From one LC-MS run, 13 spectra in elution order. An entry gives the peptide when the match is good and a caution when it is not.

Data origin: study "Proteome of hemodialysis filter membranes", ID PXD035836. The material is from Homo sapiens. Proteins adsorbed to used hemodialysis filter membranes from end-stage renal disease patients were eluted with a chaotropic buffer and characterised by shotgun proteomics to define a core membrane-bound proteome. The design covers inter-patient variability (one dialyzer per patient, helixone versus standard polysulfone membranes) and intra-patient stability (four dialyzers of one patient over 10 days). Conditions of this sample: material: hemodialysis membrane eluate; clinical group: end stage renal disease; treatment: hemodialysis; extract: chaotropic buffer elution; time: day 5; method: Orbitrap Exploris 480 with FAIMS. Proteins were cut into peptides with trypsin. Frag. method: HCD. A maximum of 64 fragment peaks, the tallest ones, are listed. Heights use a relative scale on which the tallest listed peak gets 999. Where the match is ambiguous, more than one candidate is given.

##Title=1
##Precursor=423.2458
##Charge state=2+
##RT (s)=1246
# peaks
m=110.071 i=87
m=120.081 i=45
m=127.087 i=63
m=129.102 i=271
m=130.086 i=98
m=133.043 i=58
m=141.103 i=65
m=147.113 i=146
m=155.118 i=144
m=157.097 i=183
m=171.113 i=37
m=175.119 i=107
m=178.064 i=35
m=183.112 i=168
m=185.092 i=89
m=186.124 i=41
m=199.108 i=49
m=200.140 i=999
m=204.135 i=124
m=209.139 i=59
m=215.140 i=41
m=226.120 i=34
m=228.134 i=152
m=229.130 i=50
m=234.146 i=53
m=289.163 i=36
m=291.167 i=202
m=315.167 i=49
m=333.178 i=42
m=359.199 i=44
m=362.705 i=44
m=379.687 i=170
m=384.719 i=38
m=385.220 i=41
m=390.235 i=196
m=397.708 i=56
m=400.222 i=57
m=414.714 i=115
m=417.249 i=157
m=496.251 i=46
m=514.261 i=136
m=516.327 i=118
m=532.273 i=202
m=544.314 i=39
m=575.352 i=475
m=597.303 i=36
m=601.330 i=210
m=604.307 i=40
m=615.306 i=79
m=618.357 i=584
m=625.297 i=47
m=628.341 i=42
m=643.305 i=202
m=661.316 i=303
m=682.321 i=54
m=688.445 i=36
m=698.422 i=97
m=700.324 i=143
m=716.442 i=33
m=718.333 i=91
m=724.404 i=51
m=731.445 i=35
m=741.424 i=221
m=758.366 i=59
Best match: not identified

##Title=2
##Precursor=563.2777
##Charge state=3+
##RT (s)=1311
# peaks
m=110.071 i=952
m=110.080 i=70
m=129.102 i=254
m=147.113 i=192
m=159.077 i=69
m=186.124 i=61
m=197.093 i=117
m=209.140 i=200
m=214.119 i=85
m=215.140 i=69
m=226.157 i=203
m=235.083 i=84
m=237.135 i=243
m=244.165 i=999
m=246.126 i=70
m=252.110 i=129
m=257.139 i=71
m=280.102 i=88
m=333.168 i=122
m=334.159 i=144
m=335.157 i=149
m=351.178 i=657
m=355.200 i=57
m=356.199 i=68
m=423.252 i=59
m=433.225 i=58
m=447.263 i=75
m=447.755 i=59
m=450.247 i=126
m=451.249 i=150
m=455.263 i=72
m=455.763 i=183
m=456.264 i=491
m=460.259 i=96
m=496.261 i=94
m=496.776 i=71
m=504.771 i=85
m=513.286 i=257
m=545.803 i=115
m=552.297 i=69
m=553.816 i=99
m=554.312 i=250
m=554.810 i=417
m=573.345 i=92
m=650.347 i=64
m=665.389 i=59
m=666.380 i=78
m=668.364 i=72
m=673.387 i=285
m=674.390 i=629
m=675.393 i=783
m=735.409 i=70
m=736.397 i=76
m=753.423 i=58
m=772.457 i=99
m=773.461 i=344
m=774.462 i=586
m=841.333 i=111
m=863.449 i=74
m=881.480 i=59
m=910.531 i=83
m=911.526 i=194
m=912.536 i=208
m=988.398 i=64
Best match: not identified

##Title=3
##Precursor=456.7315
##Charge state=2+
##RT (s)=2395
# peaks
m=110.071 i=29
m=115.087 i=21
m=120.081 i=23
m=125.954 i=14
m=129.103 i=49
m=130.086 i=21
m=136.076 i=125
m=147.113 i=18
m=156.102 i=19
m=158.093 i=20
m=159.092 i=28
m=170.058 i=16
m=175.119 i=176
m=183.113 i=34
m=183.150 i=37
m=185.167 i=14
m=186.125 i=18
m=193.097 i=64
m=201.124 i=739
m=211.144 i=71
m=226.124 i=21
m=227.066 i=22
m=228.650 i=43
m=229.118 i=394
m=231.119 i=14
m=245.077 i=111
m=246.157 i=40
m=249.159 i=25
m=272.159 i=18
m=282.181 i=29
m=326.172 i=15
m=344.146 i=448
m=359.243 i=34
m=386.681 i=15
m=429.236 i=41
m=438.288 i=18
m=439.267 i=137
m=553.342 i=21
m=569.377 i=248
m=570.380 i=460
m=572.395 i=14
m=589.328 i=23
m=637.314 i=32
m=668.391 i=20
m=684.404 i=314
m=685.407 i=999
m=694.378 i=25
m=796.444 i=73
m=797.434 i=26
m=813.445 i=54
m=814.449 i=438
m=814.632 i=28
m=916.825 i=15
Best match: no reliable match
Part of the spectrum fits: VEDIPLAR, charge 2, m/z 456.76; its peaks: y1 175.119, b2 229.118, y2 246.157, b3 344.146, y3 359.243, y5 569.377, y6 684.404, y7 813.445

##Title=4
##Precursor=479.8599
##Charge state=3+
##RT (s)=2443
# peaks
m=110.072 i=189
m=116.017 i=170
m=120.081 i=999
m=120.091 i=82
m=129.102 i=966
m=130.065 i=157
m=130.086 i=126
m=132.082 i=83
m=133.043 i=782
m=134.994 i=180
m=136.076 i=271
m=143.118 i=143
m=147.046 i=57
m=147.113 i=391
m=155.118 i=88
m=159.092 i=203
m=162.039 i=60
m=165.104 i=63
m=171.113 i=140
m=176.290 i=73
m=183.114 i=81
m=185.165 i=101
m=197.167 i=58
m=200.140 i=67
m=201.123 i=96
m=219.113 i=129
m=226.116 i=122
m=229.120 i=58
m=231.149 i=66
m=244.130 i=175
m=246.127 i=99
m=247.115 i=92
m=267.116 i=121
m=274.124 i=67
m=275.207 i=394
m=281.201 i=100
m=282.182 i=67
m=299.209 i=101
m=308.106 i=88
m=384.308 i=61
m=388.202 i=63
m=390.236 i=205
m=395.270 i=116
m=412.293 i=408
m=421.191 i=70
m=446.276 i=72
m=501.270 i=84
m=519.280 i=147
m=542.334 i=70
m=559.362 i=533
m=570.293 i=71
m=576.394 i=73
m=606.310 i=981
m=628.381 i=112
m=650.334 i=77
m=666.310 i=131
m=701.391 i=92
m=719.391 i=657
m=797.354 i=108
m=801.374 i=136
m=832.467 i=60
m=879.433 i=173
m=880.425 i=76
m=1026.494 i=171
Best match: unknown
Part of the spectrum fits: KAVLFC[Carbamidomethyl]LSEDKK, charge 3, m/z 479.93; its peaks: y1 147.113, b2 200.140, y2 275.207, b3 299.209, y3 390.236, b4 412.293, y4 519.280, b5 559.362, y5 606.310, b6 719.391, y8 1026.494

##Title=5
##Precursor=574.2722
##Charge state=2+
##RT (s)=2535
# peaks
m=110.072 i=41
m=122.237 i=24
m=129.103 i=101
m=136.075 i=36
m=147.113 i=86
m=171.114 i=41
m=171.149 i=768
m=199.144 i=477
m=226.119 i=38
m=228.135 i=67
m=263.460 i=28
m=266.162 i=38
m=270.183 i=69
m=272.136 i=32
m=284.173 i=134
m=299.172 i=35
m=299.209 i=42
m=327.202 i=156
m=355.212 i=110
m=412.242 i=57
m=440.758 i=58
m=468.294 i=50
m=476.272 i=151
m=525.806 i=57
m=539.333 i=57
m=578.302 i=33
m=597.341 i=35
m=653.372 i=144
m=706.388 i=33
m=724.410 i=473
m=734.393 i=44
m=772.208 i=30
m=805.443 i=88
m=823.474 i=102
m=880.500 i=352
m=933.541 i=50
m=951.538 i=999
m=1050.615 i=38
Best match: M[Oxidation]EHHLEAHK, good
Modifications: oxidation on M1; Explained intensity: 12%; Backbone bonds with an ion: 5 of 8; Residues whose order the peaks leave open: M1-H3, L5-E6
Assigned peaks:
  110.072 immonium H
  129.103 y1-H2O
  147.113 y1
  266.162 y2-H2O
  284.173 y2
  299.172 y5++
  355.212 y3
  597.341 y5
  734.393 y6

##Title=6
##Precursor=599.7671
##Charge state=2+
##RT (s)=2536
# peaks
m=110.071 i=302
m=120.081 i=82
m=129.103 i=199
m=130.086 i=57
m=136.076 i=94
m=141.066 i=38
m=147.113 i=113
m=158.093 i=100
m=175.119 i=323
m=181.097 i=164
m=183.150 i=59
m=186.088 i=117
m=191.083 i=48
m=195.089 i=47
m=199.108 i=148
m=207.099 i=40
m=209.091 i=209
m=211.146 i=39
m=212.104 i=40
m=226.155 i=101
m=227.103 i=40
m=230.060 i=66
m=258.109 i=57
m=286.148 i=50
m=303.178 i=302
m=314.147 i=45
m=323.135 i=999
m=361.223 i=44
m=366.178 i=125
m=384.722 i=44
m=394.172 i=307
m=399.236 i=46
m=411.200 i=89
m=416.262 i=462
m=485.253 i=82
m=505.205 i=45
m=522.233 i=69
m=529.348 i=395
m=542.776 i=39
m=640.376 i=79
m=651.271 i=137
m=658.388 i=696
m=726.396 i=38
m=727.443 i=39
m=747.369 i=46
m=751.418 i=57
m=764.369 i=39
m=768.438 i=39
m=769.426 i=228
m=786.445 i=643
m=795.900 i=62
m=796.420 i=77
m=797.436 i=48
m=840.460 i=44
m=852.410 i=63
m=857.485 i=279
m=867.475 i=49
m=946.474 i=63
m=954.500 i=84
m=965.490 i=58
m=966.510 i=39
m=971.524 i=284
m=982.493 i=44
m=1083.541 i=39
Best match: none found

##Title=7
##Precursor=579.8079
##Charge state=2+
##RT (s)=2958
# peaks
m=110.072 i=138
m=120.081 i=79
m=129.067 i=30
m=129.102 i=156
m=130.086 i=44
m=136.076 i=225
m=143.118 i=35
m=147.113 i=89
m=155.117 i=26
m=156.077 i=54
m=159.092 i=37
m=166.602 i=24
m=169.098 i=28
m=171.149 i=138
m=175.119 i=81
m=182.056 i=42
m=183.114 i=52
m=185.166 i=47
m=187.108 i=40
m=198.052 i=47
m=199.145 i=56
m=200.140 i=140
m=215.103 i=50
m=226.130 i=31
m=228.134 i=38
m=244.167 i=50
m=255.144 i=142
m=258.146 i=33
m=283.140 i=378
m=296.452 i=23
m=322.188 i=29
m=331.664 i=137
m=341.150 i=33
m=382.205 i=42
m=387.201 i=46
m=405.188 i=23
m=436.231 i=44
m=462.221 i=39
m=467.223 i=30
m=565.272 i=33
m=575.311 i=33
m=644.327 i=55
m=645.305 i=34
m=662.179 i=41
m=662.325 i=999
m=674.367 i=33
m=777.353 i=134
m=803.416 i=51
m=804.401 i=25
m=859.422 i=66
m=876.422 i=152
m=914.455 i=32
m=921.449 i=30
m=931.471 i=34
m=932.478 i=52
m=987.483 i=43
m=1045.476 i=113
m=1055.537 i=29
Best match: NLQEVLGEEK, good
Modifications: none; Explained intensity: 16%; Backbone bonds with an ion: 6 of 9; Residues whose order the peaks leave open: N1-L2, G7-E9
Assigned peaks:
  129.102 y1-H2O
  130.086 y1-NH3
  147.113 y1
  200.140 a2
  228.134 b2
  258.146 y2-H2O
  462.221 y4
  467.223 b4-H2O
  575.311 y5
  674.367 y6
  803.416 y7
  914.455 y8-NH3
  931.471 y8

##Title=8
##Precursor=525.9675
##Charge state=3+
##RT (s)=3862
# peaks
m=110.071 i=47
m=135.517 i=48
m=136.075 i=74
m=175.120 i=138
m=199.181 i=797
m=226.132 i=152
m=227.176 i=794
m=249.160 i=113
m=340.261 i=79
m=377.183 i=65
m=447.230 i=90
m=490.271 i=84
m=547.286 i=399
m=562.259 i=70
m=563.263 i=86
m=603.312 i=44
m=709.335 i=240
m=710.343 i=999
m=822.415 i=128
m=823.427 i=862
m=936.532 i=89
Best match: no reliable match

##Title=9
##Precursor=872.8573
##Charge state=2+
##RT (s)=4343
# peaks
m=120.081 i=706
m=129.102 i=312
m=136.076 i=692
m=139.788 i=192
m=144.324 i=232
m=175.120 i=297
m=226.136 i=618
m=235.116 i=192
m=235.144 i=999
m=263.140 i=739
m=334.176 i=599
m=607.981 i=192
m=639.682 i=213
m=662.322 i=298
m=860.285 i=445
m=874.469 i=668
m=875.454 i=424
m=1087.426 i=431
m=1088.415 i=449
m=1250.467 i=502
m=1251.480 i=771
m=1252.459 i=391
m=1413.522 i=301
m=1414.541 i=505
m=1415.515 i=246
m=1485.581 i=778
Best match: no reliable match

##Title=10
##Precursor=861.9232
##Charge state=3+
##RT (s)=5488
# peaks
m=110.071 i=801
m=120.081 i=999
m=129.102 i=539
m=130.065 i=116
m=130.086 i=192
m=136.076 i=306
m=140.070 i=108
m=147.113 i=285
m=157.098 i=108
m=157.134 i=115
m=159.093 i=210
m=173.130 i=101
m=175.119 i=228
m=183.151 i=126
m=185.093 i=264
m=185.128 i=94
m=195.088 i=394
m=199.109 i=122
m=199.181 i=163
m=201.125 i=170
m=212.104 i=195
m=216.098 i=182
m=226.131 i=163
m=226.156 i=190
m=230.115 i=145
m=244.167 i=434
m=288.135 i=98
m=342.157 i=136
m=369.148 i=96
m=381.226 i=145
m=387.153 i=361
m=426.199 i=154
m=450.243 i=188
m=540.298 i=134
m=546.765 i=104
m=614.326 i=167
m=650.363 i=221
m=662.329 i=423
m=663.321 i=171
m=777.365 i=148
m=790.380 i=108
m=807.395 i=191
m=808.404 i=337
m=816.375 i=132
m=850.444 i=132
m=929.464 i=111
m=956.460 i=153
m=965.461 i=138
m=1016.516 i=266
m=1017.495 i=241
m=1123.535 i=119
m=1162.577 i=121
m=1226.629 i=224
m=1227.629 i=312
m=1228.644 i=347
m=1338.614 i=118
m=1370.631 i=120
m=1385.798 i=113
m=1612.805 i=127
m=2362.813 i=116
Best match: no confident match

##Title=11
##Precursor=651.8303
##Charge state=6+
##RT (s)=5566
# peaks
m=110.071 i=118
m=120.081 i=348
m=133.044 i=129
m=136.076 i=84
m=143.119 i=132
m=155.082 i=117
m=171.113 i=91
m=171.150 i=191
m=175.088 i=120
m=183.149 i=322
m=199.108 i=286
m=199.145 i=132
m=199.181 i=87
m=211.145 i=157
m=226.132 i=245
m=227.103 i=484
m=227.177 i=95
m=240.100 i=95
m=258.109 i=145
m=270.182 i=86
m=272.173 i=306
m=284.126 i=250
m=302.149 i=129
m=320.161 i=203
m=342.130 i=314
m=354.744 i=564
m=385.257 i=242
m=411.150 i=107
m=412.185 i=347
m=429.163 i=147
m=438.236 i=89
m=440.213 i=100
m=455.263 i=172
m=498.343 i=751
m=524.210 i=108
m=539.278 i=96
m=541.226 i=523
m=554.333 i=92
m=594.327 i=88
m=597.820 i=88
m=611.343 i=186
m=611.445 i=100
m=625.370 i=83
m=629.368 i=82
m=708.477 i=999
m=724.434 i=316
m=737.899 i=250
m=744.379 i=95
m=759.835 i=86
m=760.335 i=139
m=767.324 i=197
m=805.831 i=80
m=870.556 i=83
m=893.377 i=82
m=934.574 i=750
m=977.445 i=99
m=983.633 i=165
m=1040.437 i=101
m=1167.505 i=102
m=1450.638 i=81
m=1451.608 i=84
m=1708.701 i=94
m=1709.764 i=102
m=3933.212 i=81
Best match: VVAQGVGIPEDSIFTMADRGEC[Carbamidomethyl]VPGEQEPEPILIPR, good
Modifications: carbamidomethylation on C22; Explained intensity: 72%; Backbone bonds with an ion: 11 of 35; Residues whose order the peaks leave open: Q4-G5, G7-I8, P9-V23, P24-E28, P29-E30, P31-I32, P35-R36
Assigned peaks:
  120.081 immonium F
  133.044 immonium C(cam)
  143.119 int VA-CO
  155.082 int PG
  171.113 int VA
  171.150 a2
  183.149 int IP-CO
  199.108 int PE-CO
  199.145 b2
  199.181 int IL-CO
  211.145 int IP
  227.103 int PE
  227.177 int IL
  240.100 int EQ-H2O
  258.109 int EQ
  270.182 b3
  272.173 y2
  284.126 int PGE
  342.130 int PED
  354.744 y6++
  385.257 y3
  412.185 int PGEQ
  429.163 int PEDS
  438.236 b5-NH3
  455.263 b5
  498.343 y4
  541.226 int PGEQE
  554.333 b6
  594.327 b7-NH3
  708.477 y6
  724.434 b8
  737.899 y13++
  934.574 y8

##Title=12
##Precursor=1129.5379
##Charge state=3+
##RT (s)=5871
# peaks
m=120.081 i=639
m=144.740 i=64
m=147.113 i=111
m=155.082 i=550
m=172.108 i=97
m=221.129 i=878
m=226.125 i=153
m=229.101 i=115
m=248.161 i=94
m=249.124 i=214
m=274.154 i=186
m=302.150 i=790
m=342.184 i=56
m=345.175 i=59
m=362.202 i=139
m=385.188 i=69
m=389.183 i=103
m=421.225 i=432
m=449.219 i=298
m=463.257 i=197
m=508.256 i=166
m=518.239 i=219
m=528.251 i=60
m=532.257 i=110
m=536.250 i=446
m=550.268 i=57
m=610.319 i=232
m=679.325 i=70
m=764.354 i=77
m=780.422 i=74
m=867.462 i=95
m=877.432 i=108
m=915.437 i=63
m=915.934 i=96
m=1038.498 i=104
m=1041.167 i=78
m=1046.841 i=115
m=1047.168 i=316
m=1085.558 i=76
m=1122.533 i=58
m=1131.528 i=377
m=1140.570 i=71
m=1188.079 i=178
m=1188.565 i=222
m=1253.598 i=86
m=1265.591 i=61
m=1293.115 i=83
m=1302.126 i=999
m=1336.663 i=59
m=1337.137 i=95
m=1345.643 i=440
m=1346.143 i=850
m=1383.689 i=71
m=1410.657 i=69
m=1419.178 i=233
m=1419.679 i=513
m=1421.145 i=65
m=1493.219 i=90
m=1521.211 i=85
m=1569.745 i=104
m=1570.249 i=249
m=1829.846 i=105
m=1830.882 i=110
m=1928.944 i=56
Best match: TFPGFFSPMLGEFVSETESRGSESGIFTNTK, firm
Modifications: none; Explained intensity: 79%; Backbone bonds with an ion: 20 of 30; Residues whose order the peaks leave open: T1-F2, G4-F5, G11-E12, S15-E18, S19-R20, G21-E23, G25-I26
Assigned peaks:
  120.081 immonium F
  147.113 y1
  155.082 int PG
  221.129 a2
  229.101 int PM
  248.161 y2
  249.124 b2
  302.150 int FPG
  342.184 int PML
  345.175 y3-NH3
  362.202 y3
  385.188 b4-H2O
  449.219 int FPGF
  463.257 y4
  528.251 int PMLGE
  532.257 b5-H2O
  536.250 int PGFFS
  550.268 b5
  610.319 y5
  679.325 b6-H2O
  780.422 y7
  867.462 y8
  915.437 y17++
  915.934 y17++ iso1
  1038.498 y19++
  1122.533 y11-H2O
  1131.528 y21++
  1140.570 y11
  1188.079 y22++
  1253.598 y23++
  1293.115 y24-H2O++
  1302.126 y24++
  1337.137 y25-NH3++
  1345.643 y25++
  1346.143 y25++ iso1
  1383.689 y13
  1410.657 y26-NH3++
  1419.178 y26++
  1419.679 y26++ iso1
  1521.211 y28++
  1569.745 y29++
  1570.249 b29++
  1829.846 y17
  1928.944 y18

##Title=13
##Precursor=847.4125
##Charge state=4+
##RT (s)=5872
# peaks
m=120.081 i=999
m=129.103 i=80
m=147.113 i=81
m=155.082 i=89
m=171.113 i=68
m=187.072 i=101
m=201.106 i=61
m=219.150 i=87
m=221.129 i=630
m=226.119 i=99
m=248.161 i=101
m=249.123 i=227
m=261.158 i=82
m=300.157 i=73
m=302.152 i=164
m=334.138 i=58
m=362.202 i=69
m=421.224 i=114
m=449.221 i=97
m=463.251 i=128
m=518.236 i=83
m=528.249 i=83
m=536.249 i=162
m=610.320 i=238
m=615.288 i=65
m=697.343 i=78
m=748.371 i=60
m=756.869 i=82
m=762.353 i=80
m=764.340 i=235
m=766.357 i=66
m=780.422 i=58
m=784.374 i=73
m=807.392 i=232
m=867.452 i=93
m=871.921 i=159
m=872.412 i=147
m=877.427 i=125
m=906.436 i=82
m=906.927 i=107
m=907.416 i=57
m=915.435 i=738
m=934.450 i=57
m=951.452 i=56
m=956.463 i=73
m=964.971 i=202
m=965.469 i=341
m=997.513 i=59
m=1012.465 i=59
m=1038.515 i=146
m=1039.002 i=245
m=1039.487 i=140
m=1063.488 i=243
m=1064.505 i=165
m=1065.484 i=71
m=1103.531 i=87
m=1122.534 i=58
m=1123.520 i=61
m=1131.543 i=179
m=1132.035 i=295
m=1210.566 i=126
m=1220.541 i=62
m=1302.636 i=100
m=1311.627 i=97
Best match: TFPGFFSPMLGEFVSETESRGSESGIFTNTK, good
Modifications: none; Explained intensity: 72%; Backbone bonds with an ion: 18 of 30; Residues whose order the peaks leave open: T1-F2, P3-F6, P8-M9, G11-E12, E18-E23, G25-I26
Assigned peaks:
  120.081 immonium F
  129.103 y1-H2O
  147.113 y1
  155.082 int PG
  171.113 int LG
  187.072 int GE
  221.129 a2
  248.161 y2
  249.123 b2
  261.158 int IF
  300.157 int LGE
  302.152 int FPG
  334.138 int GEF
  362.202 y3
  449.221 int FPGF
  463.251 y4
  528.249 int PMLGE
  536.249 int PGFFS
  610.320 y5
  697.343 b6
  756.869 y14++
  766.357 b7-H2O
  780.422 y7
  784.374 b7
  807.392 y15++
  867.452 y8
  871.921 y16++
  906.436 y17-H2O++
  906.927 y17-NH3++
  915.435 y17++
  956.463 y18-NH3++
  964.971 y18++
  965.469 y18++ iso1
  1012.465 b9
  1038.515 y19++
  1122.534 y11-H2O
  1123.520 y11-NH3
  1131.543 y21++
  1132.035 y21++ iso1
  1311.627 b12